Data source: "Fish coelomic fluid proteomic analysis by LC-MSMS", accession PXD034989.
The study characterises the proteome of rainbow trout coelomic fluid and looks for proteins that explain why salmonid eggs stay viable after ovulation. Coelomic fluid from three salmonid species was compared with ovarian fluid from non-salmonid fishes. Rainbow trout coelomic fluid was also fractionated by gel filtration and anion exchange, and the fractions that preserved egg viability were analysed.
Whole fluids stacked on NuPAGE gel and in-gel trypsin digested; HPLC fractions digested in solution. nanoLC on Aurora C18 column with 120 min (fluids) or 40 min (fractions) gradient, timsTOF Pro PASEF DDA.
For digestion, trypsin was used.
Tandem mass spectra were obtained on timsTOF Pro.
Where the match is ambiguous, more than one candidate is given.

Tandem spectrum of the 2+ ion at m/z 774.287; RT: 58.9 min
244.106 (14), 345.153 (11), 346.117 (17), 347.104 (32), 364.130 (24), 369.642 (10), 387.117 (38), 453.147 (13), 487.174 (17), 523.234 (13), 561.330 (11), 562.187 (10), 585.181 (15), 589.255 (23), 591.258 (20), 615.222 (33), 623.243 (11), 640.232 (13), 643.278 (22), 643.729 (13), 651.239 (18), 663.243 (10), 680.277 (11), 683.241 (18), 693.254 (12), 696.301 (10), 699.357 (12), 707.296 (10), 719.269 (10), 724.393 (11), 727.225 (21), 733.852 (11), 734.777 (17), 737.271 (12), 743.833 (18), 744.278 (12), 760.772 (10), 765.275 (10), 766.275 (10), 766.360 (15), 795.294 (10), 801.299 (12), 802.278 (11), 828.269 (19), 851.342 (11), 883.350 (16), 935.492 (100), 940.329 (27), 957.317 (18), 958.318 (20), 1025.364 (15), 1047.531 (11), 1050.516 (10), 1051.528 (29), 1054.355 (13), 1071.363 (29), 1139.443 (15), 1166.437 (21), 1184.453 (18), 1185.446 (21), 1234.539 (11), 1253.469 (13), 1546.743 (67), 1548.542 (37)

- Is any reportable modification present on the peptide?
  Yes. Modification entry: carbamidomethylation on C4, carbamidomethylation on C5 and carbamidomethylation on C10.

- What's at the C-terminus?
  A, alanine.

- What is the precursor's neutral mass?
  Taking the proton mass 1.00728 off the m/z and then multiplying by 2 gives 1546.559 Da.

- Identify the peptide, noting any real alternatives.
  GWTC[Carbamidomethyl]C[Carbamidomethyl]YENLC[Carbamidomethyl]NA (confidence 0.99)

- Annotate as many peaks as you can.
  y3 364.130
y5 591.258
y7 883.350
b2 244.106
b3 345.153
b6 828.269
b7 957.317
b8 1071.363
b9 1184.453
y3-H2O 346.117
y3-NH3 347.104
y8-H2O 1025.364
b4-H2O 487.174
b8-NH3 1054.355
b9-H2O 1166.437
p-H2O(2+) 765.275
b7 M+1 958.318
b9 M+1 1185.446

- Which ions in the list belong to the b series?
  b2, b3, b6, b7, b8 and b9.

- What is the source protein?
  Uncharacterized protein LOC122147184 isoform X1 (LOC122147184, A0A9R0B712, Cyprinus carpio), residues 104 to 115 (other genes whose proteins hold it: 1).

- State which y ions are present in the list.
  y3, y5 and y7.

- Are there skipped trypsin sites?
  It has none.